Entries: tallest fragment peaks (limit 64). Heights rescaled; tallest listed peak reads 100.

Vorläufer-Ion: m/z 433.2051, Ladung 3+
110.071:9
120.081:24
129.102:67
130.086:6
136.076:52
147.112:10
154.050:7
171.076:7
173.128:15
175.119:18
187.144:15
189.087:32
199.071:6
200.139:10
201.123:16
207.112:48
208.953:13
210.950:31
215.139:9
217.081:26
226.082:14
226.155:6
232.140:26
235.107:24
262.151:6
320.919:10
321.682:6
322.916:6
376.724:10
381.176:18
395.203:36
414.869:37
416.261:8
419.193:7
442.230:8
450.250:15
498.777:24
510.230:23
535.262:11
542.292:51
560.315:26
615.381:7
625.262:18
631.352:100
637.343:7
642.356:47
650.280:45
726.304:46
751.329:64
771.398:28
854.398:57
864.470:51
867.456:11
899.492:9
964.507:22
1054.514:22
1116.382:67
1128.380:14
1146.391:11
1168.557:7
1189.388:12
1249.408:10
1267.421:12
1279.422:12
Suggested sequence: ENSLKTDDYGR
Posterior probability: 99%
Bonds covered: 9 of 10
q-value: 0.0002
Taxon: Homo sapiens
Fragment assignments: 136.08 = imm(Y), 175.12 = y1+, 226.08 = b2-H2O+, 232.14 = y2+, 395.20 = y3+, 419.19 = y7-NH3++, 510.23 = y4+, 625.26 = y5+, 726.30 = y6+, 854.40 = y7+, 1054.51 = y9+, 1168.56 = y10+

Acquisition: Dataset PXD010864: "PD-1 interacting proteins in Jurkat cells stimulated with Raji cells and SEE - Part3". The specimen is from Homo sapiens. Conditions of this sample: strain: Jurkat T cells with Raji B cells; material: cell lysate; extract: Strep-Tactin affinity purification of PD-1 complexes. Digestion protease: trypsin. Measurements were performed with Orbitrap Fusion Lumos as the instrument. These are deconvoluted peaks, so an ion of higher charge, the precursor included, can appear at its 1+ m/z.